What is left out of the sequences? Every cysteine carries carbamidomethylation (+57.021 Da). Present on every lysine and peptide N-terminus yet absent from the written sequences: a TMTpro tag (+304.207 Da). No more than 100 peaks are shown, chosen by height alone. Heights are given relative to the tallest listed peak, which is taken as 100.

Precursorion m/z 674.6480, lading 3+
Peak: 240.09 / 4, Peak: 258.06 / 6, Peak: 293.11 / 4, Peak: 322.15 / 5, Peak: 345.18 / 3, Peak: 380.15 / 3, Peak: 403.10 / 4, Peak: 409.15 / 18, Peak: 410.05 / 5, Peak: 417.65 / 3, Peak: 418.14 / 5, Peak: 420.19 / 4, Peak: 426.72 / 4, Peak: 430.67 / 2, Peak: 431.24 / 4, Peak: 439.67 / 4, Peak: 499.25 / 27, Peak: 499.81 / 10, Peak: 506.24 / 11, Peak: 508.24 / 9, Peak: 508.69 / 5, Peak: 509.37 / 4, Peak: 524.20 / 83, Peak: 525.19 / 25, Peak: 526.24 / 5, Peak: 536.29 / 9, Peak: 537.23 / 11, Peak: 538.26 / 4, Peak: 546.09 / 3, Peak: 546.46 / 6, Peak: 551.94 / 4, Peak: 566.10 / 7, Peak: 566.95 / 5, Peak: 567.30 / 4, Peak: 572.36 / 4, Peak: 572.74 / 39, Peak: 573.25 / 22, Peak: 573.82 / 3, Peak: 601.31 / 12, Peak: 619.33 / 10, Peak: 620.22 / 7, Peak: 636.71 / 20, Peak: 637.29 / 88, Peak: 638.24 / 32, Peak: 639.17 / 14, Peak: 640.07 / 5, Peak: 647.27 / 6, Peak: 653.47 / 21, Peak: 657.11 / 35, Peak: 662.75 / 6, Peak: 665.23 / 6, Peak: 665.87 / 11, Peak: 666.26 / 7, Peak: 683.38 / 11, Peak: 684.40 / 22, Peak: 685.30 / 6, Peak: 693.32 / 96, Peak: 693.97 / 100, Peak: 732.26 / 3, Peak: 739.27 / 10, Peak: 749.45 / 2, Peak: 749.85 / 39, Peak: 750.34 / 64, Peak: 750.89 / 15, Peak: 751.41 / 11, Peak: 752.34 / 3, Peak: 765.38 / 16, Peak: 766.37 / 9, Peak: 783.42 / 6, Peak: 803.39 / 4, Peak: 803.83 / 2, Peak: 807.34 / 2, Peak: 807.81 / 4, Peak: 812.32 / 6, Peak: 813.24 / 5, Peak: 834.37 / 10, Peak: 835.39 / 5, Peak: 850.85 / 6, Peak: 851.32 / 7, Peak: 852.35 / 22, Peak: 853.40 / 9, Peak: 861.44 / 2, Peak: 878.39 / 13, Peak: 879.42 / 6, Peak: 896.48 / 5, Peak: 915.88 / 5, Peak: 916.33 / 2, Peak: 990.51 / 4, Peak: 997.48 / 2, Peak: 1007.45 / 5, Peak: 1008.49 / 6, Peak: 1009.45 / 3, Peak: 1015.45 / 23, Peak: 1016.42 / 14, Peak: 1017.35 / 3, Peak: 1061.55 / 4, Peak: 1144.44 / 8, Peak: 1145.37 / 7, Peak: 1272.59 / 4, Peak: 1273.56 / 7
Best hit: DSEESYEQLLDSM(ox)R [99%]
Molecular formula: C77[13C]7H133N19[15N]2O34S
Calculated monoisotopic mass: 2020.9220 Da
Intensity explained: 64%
Backbone bonds with an ion: 11 of 13
Species: Streptomyces formicae
Precursor neutral mass: 2020.922 Da
Ions assigned: 322.15: y2, 409.15: y3, 410.05: y3 isotope, 420.19: b1, 439.67: y7^2, 506.24: y4-H2O, 508.24: b6^2, 524.20: y4, 525.19: y4 isotope, 572.74: b7^2, 636.71: b8^2, 637.29: y5, 638.24: y5 isotope, 684.40: b9-H2O^2, 693.32: b9^2, 693.97: y11^2, 749.85: b10^2, 750.34: y6, 765.38: b4, 766.37: b4 isotope, 807.34: b11^2, 834.37: b5-H2O, 835.39: b5-H2O isotope, 850.85: b12^2, 852.35: b5, 853.40: b5 isotope, 878.39: y7, 879.42: y7 isotope, 1007.45: y8, 1015.45: b6, 1016.42: b6 isotope, 1144.44: b7, 1145.37: b7 isotope, 1272.59: b8

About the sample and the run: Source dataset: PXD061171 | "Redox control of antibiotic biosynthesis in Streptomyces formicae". The sample originates from Streptomyces formicae. Sample conditions: material: whole-cell biomass; medium: SFM agar; time: 5 days growth. Digest: trypsin. Instrument = Orbitrap Eclipse; fragmentation = CID. Fragments were measured at unit resolution, so match them within 0.5 m/z.